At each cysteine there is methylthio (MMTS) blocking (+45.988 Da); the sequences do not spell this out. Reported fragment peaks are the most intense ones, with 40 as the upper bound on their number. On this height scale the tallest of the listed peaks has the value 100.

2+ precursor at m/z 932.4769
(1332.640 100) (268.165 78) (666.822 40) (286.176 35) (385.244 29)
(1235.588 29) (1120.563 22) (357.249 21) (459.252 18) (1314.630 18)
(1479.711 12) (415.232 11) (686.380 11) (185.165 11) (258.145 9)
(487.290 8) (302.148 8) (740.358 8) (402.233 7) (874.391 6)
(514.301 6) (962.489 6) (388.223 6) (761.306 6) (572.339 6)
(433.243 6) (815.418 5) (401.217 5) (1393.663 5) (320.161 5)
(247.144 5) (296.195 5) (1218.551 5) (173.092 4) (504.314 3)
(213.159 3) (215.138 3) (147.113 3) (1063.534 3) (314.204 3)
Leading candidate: ATLVFPN[Deamidated]GTFENLGPSAK (prob. 99%)
Precursor mass error: -1.2 ppm | Share of listed intensity explained: 86% | Bonds covered: 14 of 17 | Protein: Alanine/arginine aminopeptidase (AAP1, P37898) | Position in protein: 77-94 | Observed mass: 1862.939 Da
Identified fragments: 147.113 [y(1)] | 402.233 [y(4)] | 459.252 [y(5)] | 572.339 [y(6)] | 686.380 [y(7)] | 815.418 [y(8)] | 962.489 [y(9)] | 1063.534 [y(10)] | 1120.563 [y(11)] | 1235.588 [y(12)] | 1332.640 [y(13)] | 666.822 [y(13)++] | 1479.711 [y(14)] | 740.358 [y(14)++] | 173.092 [b(2)] | 286.176 [b(3)] | 385.244 [b(4)] | 1218.551 [y(12)-NH3] | 1314.630 [y(13)-H2O] | 268.165 [b(3)-H2O] | 514.301 [b(5)-H2O] | 357.249 [a(4)] | 185.165 [int LV-CO] | 213.159 [int LV] | 215.138 [int TL] | 247.144 [int VF] | 296.195 [int TLV-H2O] | 314.204 [int TLV]

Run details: The sample under study is from Saccharomyces cerevisiae. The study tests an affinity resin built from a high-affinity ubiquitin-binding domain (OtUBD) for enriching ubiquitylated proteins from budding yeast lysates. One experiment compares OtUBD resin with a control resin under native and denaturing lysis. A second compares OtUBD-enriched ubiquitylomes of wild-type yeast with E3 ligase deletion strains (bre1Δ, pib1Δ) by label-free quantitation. The sample: material: whole cell lysate, affinity pulldown eluate; medium: YPD; time: mid-exponential phase. Digestion of the proteins employed trypsin. Instrument used: Q Exactive.